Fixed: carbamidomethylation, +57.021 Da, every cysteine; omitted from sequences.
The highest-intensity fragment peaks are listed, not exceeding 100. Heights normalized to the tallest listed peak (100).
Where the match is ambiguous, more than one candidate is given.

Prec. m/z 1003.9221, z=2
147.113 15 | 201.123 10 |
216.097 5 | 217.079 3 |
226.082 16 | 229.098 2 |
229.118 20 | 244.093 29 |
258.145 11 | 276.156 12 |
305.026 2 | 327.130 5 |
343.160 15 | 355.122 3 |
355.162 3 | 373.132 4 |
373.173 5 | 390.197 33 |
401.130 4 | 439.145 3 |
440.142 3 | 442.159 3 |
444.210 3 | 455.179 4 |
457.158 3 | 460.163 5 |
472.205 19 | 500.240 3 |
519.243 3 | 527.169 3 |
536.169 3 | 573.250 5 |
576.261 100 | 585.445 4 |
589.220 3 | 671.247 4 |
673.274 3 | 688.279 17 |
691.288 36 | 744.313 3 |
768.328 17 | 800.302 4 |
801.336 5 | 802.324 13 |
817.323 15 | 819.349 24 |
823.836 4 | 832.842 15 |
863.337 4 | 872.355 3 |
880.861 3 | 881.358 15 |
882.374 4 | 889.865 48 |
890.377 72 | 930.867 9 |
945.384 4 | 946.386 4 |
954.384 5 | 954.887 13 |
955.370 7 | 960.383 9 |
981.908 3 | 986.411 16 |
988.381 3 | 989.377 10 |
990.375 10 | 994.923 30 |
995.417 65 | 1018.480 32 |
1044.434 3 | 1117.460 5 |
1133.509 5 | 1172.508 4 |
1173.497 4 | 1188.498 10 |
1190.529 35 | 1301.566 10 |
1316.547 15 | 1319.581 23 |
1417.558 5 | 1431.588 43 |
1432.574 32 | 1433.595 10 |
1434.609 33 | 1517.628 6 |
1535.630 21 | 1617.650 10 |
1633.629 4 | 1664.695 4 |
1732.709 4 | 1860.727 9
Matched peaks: 147.113 = y1, 276.156 = y2, 390.197 = y3, 519.243 = y4, 576.261 = y5, 691.288 = y6, 819.349 = y7, 890.377 = y8, 1018.480 = y9, 1133.509 = y10, 1190.529 = y11, 1319.581 = y12, 1434.609 = y13, 1535.630 = y14, 768.328 = y14++, 1664.695 = y15, 832.842 = y15++, 889.865 = y16++, 954.384 = y17++, 229.118 = b2, 343.160 = b3, 472.205 = b4, 573.250 = b5, 688.279 = b6, 817.323 = b7, 989.377 = b9, 1117.460 = b10, 1188.498 = b11, 1316.547 = b12, 1431.588 = b13, 1617.650 = b15, 1860.727 = b17, 930.867 = b17++, 258.145 = y2-H2O, 373.173 = y3-NH3, 673.274 = y6-H2O, 801.336 = y7-H2O, 802.324 = y7-NH3, 1172.508 = y11-H2O, 1173.497 = y11-NH3, 1301.566 = y12-H2O, 1417.558 = y13-NH3, 1517.628 = y14-H2O, 823.836 = y15-H2O++, 880.861 = y16-H2O++, 881.358 = y16-NH3++, 945.384 = y17-H2O++, 455.179 = b4-NH3, 671.247 = b6-NH3, 800.302 = b7-NH3, 201.123 = a2, 444.210 = a4, 994.923 = precursor-H2O++, 995.417 = precursor-NH3++, 216.097 = internal EN-CO, 226.082 = internal EN-H2O, 244.093 = internal EN, 355.122 = internal ENE-H2O, 373.132 = internal ENE, 460.163 = internal NETD, 990.375 = b9 isotope
Best match: VENETDEGDKAQDGENEK
How sure: 99%
Formula: C78H123N23O39
Explained intensity: 86%
Bonds covered: 17 of 17
Source protein: SWI/SNF complex subunit SMARCC1 (SMARCC1, Q92922)
Location: 797-814
Taxon: Homo sapiens
Order not shown by the fragments: none

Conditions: This one is from Homo sapiens. Conditions of this sample: material: peripheral blood mononuclear cell nuclear extract; treatment: none (nuclear proteome); extract: nuclear extract, FASP digest; method: label-free, SAX fractionation; fraction: SAX pH 3. Proteins were subjected to digestion with trypsin. Fragmented by HCD.